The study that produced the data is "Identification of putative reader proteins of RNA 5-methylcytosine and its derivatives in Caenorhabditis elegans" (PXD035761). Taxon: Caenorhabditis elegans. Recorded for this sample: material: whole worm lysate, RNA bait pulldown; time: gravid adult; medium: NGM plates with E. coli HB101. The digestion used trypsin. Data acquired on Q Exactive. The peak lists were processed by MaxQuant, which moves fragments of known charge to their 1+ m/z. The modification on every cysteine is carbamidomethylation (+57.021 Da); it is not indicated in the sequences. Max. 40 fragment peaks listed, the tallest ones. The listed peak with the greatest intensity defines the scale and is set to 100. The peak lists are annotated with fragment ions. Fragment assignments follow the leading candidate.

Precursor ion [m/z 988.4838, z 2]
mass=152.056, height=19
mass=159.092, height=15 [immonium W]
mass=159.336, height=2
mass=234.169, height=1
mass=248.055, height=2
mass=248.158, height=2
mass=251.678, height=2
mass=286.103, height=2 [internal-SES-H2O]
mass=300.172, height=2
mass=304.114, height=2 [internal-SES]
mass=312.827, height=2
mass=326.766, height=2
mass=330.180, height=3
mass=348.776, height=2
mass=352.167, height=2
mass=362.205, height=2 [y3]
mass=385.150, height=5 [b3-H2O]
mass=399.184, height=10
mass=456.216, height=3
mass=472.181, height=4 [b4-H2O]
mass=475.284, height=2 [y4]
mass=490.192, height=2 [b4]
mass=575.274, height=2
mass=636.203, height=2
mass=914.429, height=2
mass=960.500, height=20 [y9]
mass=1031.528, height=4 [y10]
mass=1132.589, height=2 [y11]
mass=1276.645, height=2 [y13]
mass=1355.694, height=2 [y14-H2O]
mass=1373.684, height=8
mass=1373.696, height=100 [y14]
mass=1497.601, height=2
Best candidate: WSESLPGSTAPSATEISQK
Match probability: 0.90
Modified residues: none
Molecular formula: C85H134N22O32
Theoretical neutral mass: 1974.9535 Da
Mass error: -0.2 ppm
Intensity explained: 70%
Cleavages seen: 8 of 18
Protein match: PIN domain-containing protein (smg-6, Q9BL68)
Taxon: Caenorhabditis elegans